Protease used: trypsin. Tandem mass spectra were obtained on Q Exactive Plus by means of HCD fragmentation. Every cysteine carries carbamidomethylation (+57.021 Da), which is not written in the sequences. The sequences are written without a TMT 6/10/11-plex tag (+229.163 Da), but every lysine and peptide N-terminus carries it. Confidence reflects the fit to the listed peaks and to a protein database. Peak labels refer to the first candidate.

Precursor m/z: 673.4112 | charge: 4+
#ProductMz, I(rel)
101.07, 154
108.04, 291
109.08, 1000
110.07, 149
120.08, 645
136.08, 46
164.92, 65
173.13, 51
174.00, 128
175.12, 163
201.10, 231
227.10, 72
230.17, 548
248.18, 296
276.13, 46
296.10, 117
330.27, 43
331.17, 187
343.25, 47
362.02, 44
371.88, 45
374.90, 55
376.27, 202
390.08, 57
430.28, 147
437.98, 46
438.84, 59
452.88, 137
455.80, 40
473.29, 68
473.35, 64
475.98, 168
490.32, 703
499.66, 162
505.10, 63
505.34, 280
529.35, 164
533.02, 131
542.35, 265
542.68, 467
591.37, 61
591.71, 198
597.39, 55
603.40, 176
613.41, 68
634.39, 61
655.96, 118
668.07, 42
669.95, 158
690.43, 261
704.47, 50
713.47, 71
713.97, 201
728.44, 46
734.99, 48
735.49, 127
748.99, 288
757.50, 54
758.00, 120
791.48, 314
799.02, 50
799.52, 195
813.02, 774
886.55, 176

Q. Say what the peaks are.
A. y1 = 376.27, y2 = 490.32, y3 = 603.40, y4 = 690.43, y5 = 791.48, b5²⁺ = 613.41, b6²⁺ = 669.95, b7²⁺ = 713.47, b7³⁺ = 475.98, b8²⁺ = 748.99, b8³⁺ = 499.66, b9²⁺ = 813.02, b9³⁺ = 542.35, b10²⁺ = 886.55, b10³⁺ = 591.37, y2-NH3 = 473.29, b7-H2O²⁺ = 704.47, internal-QF = 276.13, imm(Q) = 101.07, imm(F) = 120.08, whole tag = 230.17, b9³⁺+i = 542.68

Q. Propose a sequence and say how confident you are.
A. KKPPSISAQFQTSLNK, 99%

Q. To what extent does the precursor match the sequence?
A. The calculated value is m/z 673.4148, and the resulting error is -5.4 ppm.

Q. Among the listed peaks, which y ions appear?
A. y1, y2, y3, y4 and y5.

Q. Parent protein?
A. Unconventional myosin-IXb (Myo9b, Q9QY06), residues 822 to 837.